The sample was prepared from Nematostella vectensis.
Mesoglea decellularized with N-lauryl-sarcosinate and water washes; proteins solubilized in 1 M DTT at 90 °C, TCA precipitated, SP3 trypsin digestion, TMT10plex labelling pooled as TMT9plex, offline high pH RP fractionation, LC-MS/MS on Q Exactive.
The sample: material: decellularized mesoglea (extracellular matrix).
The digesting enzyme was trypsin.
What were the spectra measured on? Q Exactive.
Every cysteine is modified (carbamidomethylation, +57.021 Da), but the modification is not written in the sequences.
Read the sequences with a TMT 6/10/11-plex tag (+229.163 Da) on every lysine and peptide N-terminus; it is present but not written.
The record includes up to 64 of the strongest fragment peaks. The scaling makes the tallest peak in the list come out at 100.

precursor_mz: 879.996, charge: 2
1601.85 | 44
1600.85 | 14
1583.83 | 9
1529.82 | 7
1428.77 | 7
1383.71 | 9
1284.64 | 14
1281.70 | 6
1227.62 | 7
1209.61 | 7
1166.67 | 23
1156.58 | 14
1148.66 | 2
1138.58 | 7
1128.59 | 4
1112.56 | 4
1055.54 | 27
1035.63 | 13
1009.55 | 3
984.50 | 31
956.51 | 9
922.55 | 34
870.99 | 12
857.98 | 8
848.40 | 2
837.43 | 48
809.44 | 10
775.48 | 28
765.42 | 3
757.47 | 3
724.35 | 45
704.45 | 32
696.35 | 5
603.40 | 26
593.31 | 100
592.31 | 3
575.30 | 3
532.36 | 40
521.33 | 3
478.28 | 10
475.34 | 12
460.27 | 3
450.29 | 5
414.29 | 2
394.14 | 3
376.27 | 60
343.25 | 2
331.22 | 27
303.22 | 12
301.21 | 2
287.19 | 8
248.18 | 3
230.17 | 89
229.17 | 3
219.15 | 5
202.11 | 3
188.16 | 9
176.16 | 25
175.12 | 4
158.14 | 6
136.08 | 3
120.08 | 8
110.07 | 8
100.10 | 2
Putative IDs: {"TFDMLFATAGVK": "confident"}
PTMs: only the fixed ones | Molecular formula: C76[13C]8H133N15[15N]2O21S | Theoretical neutral mass: 1757.9792 Da | Bonds covered: 11 of 11 | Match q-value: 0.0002 | From protein: Integrin alpha-2 domain-containing protein (NEMVEDRAFT_v1g196726, A7RG71)
Fragment ions: 120.08: Imm-F | 230.17: whole tag | 303.22: a1 | 331.22: b1 | 376.27: y1 | 394.14: int. FDM | 450.29: a2 | 460.27: b2-H2O | 475.34: y2 | 478.28: b2 | 532.36: y3 | 575.30: b3-H2O | 593.31: b3 | 603.40: y4 | 696.35: a4 | 704.45: y5 | 724.35: b4 | 757.47: y6-H2O | 775.48: y6 | 809.44: a5 | 837.43: b5 | 870.99: parent-H2O++ | 922.55: y7 | 956.51: a6 | 984.50: b6 | 1035.63: y8 | 1055.54: b7 | 1128.59: a8 | 1138.58: b8-H2O | 1148.66: y9-H2O | 1156.58: b8 | 1166.67: y9 | 1209.61: b9-H2O | 1227.62: b9 | 1281.70: y10 | 1284.64: b10 | 1383.71: b11 | 1428.77: y11